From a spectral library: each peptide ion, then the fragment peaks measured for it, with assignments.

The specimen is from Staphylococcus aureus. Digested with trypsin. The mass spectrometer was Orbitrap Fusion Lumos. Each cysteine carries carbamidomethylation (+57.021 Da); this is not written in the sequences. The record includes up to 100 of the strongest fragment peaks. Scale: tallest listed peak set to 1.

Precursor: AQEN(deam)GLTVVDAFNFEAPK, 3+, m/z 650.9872
116.768 / 0.02
120.080 / 0.23 imm. F
129.102 / 0.05 y1-H2O
136.075 / 0.03
139.133 / 0.02
143.117 / 0.02
147.112 / 0.06 y1
159.076 / 0.04
166.425 / 0.02
171.151 / 0.03 internal VV-CO
173.127 / 0.03 internal TV-CO
178.268 / 0.09
183.077 / 0.06 b2-NH3
183.148 / 0.05
185.164 / 0.04
192.171 / 0.03
199.144 / 0.03 internal VV
200.102 / 0.15 b2
201.123 / 0.07 internal TV
213.161 / 0.03
215.102 / 0.09 internal VD
215.724 / 0.03
226.154 / 0.05 y2-H2O
244.165 / 0.38 y2
262.118 / 0.09 internal FN
272.167 / 0.03
277.119 / 0.03 internal FE
286.138 / 0.07 internal N(deam)GL
287.100 / 0.06
310.516 / 0.03
314.173 / 0.05 internal VVD
315.202 / 0.14 y3
329.143 / 0.04 b3
333.155 / 0.03 internal AFN
341.108 / 0.05
349.160 / 0.08
358.134 / 0.06
359.028 / 0.08
369.176 / 0.08
391.164 / 0.07
398.693 / 0.04
413.130 / 0.04
440.213 / 0.04
444.243 / 0.10 y4
462.199 / 0.06 internal NFEA
468.247 / 0.07
480.211 / 0.12
492.296 / 0.09
498.220 / 0.09
584.352 / 0.29
591.314 / 0.16 y5
597.278 / 0.05
609.256 / 0.10
614.267 / 0.05 b6
679.316 / 0.06
680.299 / 0.07
683.418 / 0.20
688.328 / 0.06 y6-NH3
697.318 / 0.26 b7-H2O
705.357 / 0.33 y6
708.359 / 0.13
709.375 / 0.07
715.327 / 0.18 b7
779.351 / 0.05
796.362 / 0.15
814.388 / 0.08 b8
852.426 / 0.46 y7
854.442 / 0.06
923.457 / 0.30 y8
925.452 / 0.18
1021.471 / 0.12 y9-NH3
1028.487 / 0.08 b10
1038.487 / 1.00 y9
1040.502 / 0.16
1137.555 / 0.37 y10
P(correct): 95%

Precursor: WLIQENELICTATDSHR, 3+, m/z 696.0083
115.469 / 0.03
119.376 / 0.04
120.081 / 0.05
122.292 / 0.03
130.065 / 0.03
136.076 / 0.04
136.357 / 0.04
159.092 / 0.11 imm. W
175.118 / 0.07 y1
200.143 / 0.07
233.131 / 0.11
255.148 / 0.13
261.126 / 0.07
272.175 / 0.30 a2
300.169 / 0.08 b2
359.351 / 0.06
399.210 / 0.16 y3
412.817 / 0.06
456.229 / 0.09
514.235 / 0.08 y4
527.271 / 0.17
615.279 / 0.18 y5
626.337 / 0.21
686.318 / 0.22 y6
787.369 / 0.25 y7
865.492 / 0.09
947.401 / 1.00 y8
955.477 / 0.18
1025.424 / 0.10
1060.481 / 0.47 y9
P(correct): 99%